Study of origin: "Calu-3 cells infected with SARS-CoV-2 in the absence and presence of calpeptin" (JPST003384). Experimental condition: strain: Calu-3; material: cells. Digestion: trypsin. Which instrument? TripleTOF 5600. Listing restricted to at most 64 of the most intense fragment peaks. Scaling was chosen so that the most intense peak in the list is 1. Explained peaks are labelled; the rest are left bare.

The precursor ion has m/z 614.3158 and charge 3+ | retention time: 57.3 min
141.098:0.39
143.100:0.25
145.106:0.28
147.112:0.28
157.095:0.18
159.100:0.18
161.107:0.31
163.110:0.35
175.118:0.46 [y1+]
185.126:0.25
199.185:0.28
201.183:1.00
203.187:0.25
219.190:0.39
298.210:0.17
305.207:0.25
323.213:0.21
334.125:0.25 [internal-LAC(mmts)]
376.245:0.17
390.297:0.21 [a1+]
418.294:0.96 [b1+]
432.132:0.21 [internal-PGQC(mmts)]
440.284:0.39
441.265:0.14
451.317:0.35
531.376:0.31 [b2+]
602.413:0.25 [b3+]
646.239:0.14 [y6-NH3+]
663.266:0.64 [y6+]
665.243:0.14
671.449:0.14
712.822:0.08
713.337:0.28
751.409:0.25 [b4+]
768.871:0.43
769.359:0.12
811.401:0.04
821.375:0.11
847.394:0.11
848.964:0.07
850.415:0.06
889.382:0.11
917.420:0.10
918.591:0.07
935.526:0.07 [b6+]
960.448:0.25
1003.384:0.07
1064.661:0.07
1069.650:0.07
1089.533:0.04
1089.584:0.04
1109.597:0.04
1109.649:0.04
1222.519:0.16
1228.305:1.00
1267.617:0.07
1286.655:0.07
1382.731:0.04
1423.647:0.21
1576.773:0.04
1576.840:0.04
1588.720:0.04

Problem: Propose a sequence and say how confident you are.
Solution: {"(itraq8)-LLAC(mmts)IASRPGQC(mmts)GR": "very strong"}

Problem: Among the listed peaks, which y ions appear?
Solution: y1 and y6.